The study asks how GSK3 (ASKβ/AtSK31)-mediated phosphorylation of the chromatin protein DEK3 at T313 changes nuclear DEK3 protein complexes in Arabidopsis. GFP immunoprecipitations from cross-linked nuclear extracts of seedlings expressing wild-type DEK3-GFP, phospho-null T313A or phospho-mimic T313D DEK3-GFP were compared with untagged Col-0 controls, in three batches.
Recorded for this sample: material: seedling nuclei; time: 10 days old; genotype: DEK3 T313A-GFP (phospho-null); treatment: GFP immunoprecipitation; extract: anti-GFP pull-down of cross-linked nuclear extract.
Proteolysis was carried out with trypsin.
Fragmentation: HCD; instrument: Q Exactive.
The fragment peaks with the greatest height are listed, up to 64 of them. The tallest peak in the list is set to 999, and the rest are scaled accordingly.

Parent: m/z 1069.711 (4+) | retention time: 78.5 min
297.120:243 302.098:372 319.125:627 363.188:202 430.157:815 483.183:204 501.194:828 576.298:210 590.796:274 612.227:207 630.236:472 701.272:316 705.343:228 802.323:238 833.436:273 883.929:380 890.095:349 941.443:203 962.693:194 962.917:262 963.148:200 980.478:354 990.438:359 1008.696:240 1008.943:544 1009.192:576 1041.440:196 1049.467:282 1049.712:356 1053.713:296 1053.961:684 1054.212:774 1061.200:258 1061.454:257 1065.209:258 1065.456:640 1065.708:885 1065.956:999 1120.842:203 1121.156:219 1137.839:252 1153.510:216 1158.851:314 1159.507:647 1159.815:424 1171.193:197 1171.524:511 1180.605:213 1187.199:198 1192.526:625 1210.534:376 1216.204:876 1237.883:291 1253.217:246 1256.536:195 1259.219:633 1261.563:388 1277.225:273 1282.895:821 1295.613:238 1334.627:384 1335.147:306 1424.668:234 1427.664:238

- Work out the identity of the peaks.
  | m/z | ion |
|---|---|
| 363.188 | y3 |
| 576.298 | y5 |
| 705.343 | y6 |
| 833.436 | y7 |
| 980.478 | y8 |
| 1180.605 | y10 |
| 590.796 | y10²⁺ |
| 1295.613 | y11 |
| 1424.668 | y12 |
| 883.929 | y16²⁺ |
| 941.443 | y17²⁺ |
| 1049.467 | y19²⁺ |
| 1334.627 | y24²⁺ |
| 890.095 | y24³⁺ |
| 1427.664 | y26²⁺ |
| 1120.842 | y30³⁺ |
| 1158.851 | y31³⁺ |
| 1192.526 | y32³⁺ |
| 1216.204 | y33³⁺ |
| 1259.219 | y34³⁺ |
| 1282.895 | y35³⁺ |
| 1008.696 | y37⁴⁺ |
| 302.098 | b3 |
| 430.157 | b4 |
| 501.194 | b5 |
| 630.236 | b6 |
| 701.272 | b7 |
| 802.323 | b8 |
| 483.183 | b5-H2O |
| 612.227 | b6-H2O |
| 1053.713 | p-CH4SO⁴⁺ |
| 1065.209 | p-H2O⁴⁺ |
| 1065.456 | p-NH3⁴⁺ |
| 1008.943 | y37⁴⁺ 13C |
| 1009.192 | y37⁴⁺ 13C2 |
| 1053.961 | p-CH4SO⁴⁺ 13C |
| 1054.212 | p-CH4SO⁴⁺ 13C2 |
| 1065.708 | p-NH3⁴⁺ 13C |
| 1065.956 | p-NH3⁴⁺ 13C2 |

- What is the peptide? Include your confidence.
  DEGQAEATNM[+15.9949]DEDADGKKEQTDDGVSVEDTVM[+15.9949]KENVESK
Confidence: very strong, 99%